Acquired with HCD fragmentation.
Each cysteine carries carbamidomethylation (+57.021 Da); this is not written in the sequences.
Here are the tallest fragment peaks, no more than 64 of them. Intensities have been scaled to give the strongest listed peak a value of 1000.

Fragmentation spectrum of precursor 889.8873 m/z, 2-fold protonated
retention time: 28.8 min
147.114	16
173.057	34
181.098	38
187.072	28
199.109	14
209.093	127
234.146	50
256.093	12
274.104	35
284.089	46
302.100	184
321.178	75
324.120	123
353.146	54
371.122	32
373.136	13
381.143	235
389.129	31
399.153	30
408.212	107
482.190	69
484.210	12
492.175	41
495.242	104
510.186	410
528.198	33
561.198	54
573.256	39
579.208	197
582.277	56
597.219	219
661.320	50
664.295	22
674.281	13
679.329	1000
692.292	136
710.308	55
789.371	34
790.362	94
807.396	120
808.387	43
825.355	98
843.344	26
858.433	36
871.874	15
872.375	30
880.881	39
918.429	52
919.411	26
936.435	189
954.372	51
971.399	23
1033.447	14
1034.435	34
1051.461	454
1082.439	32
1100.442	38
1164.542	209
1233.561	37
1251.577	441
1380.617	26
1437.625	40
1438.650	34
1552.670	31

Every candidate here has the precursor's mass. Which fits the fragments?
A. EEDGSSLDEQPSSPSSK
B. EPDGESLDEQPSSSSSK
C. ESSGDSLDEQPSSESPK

Answer: B
Series b and y, matched ions: 4 for A, 20 for B and 2 for C.

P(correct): 99%
Fragment ions: 147.114 y1, 173.057 DG internal, 187.072 GE internal, 199.109 a2, 209.093 b2-H2O, 234.146 y2, 256.093 GES-H2O internal, 274.104 GES internal, 284.089 DGE-H2O internal, 302.100 DGE internal, 321.178 y3, 324.120 b3-H2O, 373.136 DEQ internal, 381.143 b4-H2O, 389.129 DGES internal, 399.153 b4, 408.212 y4, 495.242 y5, 510.186 b5-H2O, 528.198 b5, 582.277 y6, 597.219 b6-H2O, 661.320 y7-H2O, 679.329 y7, 710.308 b7-H2O, 789.371 y8-H2O, 790.362 y8-NH3, 807.396 y8, 825.355 y16++, 843.344 b8, 880.881 precursor-H2O++, 918.429 y9-H2O, 919.411 y9-NH3, 936.435 y9, 954.372 b9-H2O, 1033.447 y10-H2O, 1034.435 y10-NH3, 1051.461 y10, 1082.439 b10-H2O, 1100.442 b10, 1164.542 y11, 1233.561 y12-H2O, 1251.577 y12, 1380.617 y13, 1437.625 y14, 1552.670 y15